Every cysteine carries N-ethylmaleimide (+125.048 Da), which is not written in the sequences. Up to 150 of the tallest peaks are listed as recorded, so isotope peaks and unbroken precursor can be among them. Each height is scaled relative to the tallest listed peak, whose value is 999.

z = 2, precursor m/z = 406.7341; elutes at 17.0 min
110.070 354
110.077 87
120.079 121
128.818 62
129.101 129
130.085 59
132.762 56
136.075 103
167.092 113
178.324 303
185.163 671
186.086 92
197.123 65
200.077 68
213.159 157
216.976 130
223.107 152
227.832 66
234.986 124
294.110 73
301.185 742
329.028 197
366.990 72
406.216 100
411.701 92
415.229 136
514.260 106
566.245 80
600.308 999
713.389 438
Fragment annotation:
* 301.185 = y3
* 415.229 = y4
* 600.308 = y6
* 713.389 = y7
* 213.159 = b2
* 129.101 = y1-H2O
* 130.085 = y1-NH3
* 185.163 = a2
* 186.086 = int(GQ)
Candidates:
1. VLGQNPGK	0.99
Mods: none; Formula: C35H61N11O11; Theoretical neutral mass: 811.4552 Da; Precursor mass error: -1.9 ppm; Intensity explained: 58%; Cleavages seen: 4 of 7; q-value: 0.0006; Neutral mass: 811.454 Da; Order taken from the database: G3-Q4, P6-K8

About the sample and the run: The study's record names Yarrowia lipolytica and Rhodotorula toruloides. Cleaved with trypsin. Fragmentation type: HCD.